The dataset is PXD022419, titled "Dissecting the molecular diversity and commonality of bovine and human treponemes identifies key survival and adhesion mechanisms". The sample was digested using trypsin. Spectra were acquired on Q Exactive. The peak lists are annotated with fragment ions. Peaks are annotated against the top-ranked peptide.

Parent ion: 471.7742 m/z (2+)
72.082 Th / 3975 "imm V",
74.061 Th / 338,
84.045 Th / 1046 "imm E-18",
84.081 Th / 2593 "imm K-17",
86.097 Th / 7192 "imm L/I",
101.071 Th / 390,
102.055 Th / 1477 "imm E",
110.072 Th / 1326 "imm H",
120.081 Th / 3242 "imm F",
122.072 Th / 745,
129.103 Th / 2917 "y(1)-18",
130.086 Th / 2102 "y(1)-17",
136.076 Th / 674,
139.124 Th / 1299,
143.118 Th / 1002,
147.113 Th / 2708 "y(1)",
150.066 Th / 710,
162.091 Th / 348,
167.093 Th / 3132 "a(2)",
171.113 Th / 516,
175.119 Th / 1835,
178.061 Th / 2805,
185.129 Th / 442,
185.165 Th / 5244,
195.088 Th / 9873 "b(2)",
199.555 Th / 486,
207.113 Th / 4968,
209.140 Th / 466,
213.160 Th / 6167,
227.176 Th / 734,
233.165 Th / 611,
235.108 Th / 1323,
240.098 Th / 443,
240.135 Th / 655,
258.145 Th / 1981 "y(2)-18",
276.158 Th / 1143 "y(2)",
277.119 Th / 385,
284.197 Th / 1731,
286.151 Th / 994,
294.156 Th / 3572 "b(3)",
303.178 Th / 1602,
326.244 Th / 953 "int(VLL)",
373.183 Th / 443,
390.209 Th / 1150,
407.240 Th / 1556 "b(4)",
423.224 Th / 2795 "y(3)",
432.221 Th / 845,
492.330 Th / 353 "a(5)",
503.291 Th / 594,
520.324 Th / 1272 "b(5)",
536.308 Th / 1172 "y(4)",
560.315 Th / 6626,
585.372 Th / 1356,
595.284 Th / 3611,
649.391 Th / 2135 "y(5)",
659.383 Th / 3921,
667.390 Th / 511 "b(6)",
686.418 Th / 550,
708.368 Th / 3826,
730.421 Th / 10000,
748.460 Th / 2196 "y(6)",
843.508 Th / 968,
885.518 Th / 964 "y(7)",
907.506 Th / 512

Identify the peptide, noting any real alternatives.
{"GHVLLFEK": "high, 99%"}

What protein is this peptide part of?
FAD synthase (FUT82_02985, A0A0B7GWF4, Treponema phagedenis), residues 34 to 41.